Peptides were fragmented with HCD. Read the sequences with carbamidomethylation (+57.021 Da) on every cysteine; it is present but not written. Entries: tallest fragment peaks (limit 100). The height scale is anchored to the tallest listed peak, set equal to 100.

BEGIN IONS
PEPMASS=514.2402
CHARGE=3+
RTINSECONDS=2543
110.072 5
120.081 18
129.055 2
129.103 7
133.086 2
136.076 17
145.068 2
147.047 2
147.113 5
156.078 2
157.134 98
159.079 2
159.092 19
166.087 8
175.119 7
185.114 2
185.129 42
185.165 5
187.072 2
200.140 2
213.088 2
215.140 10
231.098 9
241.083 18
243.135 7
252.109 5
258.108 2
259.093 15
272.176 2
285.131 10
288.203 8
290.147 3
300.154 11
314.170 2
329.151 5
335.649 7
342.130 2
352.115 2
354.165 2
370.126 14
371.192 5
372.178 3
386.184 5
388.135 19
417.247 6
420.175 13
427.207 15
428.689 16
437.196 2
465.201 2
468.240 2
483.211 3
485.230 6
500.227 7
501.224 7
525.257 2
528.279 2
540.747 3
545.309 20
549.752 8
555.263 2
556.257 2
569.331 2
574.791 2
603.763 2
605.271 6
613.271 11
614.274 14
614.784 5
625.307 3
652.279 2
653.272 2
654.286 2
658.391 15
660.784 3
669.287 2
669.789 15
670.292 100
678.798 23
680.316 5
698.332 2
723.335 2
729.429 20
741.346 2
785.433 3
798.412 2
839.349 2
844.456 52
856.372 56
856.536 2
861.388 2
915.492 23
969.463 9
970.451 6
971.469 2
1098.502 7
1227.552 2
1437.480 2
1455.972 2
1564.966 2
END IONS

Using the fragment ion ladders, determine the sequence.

Precursor (3+) at m/z 514.2402: neutral mass 1539.699 Da.

Here is the y series, read from the C-terminus and starting from water plus a proton (19.018):
y2 290.147: +271.129 = a gap (could be D + R, in either order)
y3 427.207: +137.060 = H
y4 556.257: +129.050 = E
y5 613.271: +57.014 = G
y6 670.292: +57.021 = G
y7 856.372: +186.080 = W
y8 969.463: +113.091 = L/I
y9 1098.502: +129.039 = E
y10 1227.552: +129.050 = E
MH+ exceeds the last y ion by 313.15, corresponding to an unassigned stretch

b series, N-terminal residue first, counted from a proton (1.007):
b2 185.129: +184.122 = a gap (could be A + L/I, in either order)
b3 314.170: +129.041 = a mass that would fit E

Combined: (184.122 Da)(129.041 Da)EELWGGEH(271.129 Da). These steps give only the mass of each gap. L = Leu or Ile.

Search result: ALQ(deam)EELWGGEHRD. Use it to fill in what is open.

AL weighs 184.121, for the gap of 184.122.
Q(deam) weighs 129.043, for the gap of 129.041.
RD weighs 271.128, for the gap of 271.129.
Its calculated mass is 1539.695 Da, and the precursor gives 1539.699.

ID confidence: 0.99
Ion assignments:
| m/z | ion |
|---|---|
| 110.072 | imm(H) |
| 157.134 | a2 |
| 159.079 | GE-28 internal |
| 159.092 | imm(W) |
| 185.129 | b2 |
| 187.072 | GE internal |
| 215.140 | LQ(deam)-28 internal |
| 231.098 | Q(deam)E-28 internal |
| 241.083 | Q(deam)E-18 internal |
| 243.135 | LQ(deam) internal |
| 259.093 | Q(deam)E internal |
| 290.147 | y2 |
| 314.170 | b3 |
| 335.649 | y6(2+) |
| 354.165 | LQ(deam)E-18 internal |
| 370.126 | Q(deam)EE-18 internal |
| 372.178 | LQ(deam)E internal |
| 388.135 | Q(deam)EE internal |
| 420.175 | y7-17(2+) |
| 427.207 | y3 |
| 428.689 | y7(2+) |
| 485.230 | y8(2+) |
| 501.224 | LQ(deam)EE internal |
| 540.747 | y9-18(2+) |
| 549.752 | y9(2+) |
| 556.257 | y4 |
| 605.271 | y10-18(2+) |
| 613.271 | y5 |
| 614.274 | y10(2+) |
| 652.279 | y6-18 |
| 653.272 | y6-17 |
| 669.789 | y11-18(2+) |
| 670.292 | y6 |
| 678.798 | y11(2+) |
| 839.349 | y7-17 |
| 856.372 | y7 |
| 969.463 | y8 |
| 1098.502 | y9 |
| 1227.552 | y10 |